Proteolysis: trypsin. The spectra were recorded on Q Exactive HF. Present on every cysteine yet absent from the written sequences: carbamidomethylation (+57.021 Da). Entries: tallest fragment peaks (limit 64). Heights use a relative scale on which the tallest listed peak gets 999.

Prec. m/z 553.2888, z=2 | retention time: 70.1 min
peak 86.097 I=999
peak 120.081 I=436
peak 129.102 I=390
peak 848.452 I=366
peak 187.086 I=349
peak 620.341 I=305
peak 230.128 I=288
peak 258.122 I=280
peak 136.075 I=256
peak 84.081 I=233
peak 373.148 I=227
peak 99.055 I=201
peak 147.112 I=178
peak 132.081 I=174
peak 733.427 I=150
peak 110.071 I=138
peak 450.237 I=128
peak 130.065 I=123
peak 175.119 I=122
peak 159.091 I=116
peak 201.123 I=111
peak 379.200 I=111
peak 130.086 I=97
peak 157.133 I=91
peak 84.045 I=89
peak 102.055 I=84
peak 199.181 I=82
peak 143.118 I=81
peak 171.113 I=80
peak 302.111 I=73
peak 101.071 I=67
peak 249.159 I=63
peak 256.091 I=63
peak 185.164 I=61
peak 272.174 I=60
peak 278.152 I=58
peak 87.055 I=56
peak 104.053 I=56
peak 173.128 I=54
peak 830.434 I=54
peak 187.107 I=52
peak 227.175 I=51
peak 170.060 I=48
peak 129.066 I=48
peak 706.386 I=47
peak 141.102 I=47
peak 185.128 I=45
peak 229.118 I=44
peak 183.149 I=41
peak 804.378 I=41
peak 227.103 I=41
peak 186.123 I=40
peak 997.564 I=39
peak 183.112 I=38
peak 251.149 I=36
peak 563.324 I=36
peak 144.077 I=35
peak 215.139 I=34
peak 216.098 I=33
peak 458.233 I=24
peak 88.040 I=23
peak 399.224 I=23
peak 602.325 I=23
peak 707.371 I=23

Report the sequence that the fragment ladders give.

At charge 2+, a precursor m/z of 553.2888 gives a neutral mass of 1104.563 Da.

Take water plus a proton (19.018) as the start and read the y series from the C-terminus:
y1 147.112: +128.094 = K
y2 278.152: +131.040 = M
y3 379.200: +101.048 = T
y4 450.237: +71.037 = A
y5 563.324: +113.087 = L/I
y6 620.341: +57.017 = G
y7 733.427: +113.086 = L/I
y8 848.452: +115.025 = D
MH+ minus the last y ion: 257.12 = a gap consistent with A + W, or E + K, or E + Q

b series read N-terminus first; origin at a proton (1.007):
b2 258.122: +257.115 = a gap consistent with A + W, or E + Q
b3 373.148: +115.026 = D

Partial sequence: [gap 257.115]DLGLATMK. Leu and Ile weigh the same, so both are written L.

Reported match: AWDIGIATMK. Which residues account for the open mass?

The gap of 257.115 is AW, calculated 257.116.
The peptide's calculated mass is 1104.564 Da.

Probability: 0.99
Ions assigned: 84.081 (Imm-K-NH3), 86.097 (Imm-L/I), 88.040 (Imm-D), 104.053 (Imm-M), 129.102 (y1-H2O), 130.086 (y1-NH3), 143.118 (int(IG-CO)), 147.112 (y1), 157.133 (int(IA-CO)), 159.091 (Imm-W), 171.113 (int(IG)), 185.128 (int(IA)), 201.123 (int(DI-CO)), 229.118 (int(DI)), 230.128 (a2), 258.122 (b2), 278.152 (y2), 302.111 (int(WD)), 373.148 (b3), 379.200 (y3), 399.224 (int(DIGI)), 450.237 (y4), 563.324 (y5), 602.325 (y6-H2O), 620.341 (y6), 733.427 (y7), 830.434 (y8-H2O), 848.452 (y8)